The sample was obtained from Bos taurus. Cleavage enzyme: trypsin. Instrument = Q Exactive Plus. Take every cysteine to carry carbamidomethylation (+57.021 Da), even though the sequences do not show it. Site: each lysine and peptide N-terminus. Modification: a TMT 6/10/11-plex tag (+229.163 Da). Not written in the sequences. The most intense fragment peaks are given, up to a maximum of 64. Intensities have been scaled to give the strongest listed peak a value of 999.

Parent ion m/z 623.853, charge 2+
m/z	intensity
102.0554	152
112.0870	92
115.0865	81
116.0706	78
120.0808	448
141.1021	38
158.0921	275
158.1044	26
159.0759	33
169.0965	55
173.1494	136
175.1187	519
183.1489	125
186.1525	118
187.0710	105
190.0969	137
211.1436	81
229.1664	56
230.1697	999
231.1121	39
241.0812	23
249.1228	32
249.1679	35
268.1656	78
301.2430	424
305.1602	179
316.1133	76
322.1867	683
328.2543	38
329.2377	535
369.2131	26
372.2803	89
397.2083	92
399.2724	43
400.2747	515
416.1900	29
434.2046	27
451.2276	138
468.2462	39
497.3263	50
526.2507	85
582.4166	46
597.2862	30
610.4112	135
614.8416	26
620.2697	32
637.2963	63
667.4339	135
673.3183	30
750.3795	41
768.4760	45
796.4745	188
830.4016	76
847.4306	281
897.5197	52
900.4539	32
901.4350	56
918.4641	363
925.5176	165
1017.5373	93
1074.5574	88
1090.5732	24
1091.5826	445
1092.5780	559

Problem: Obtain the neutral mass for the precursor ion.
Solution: 1245.691 Da. Working: subtract the proton mass 1.00728 from the m/z, then multiply by 2.

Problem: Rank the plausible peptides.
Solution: VAPLGEEFR [99%]

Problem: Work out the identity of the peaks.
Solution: 102.0554 imm(E), 112.0870 imm(R-NH3), 120.0808 imm(F), 141.1021 int(AP-CO), 158.0921 y1-NH3+, 159.0759 int(GE-CO), 169.0965 int(AP), 175.1187 y1+, 183.1489 int(PL-CO), 187.0710 int(GE), 211.1436 int(PL), 230.1697 whole tag, 268.1656 int(PLG), 301.2430 a1+, 305.1602 y2-NH3+, 316.1133 int(GEE), 322.1867 y2+, 329.2377 b1+, 372.2803 a2+, 397.2083 int(PLGE), 400.2747 b2+, 434.2046 y3-NH3+, 451.2276 y3+, 497.3263 b3+, 526.2507 int(PLGEE), 582.4166 a4+, 610.4112 b4+, 614.8416 precursor-H2O++, 620.2697 y5-NH3+, 637.2963 y5+, 667.4339 b5+, 673.3183 int(PLGEEF), 750.3795 y6+, 768.4760 a6+, 796.4745 b6+, 830.4016 y7-NH3+, 847.4306 y7+, 897.5197 a7+, 900.4539 y8-H2O+, 901.4350 y8-NH3+, 918.4641 y8+, 925.5176 b7+

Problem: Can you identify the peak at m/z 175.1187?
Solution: For m/z 175.1187, the assignment is y1+: the last residue (R), charge 1+.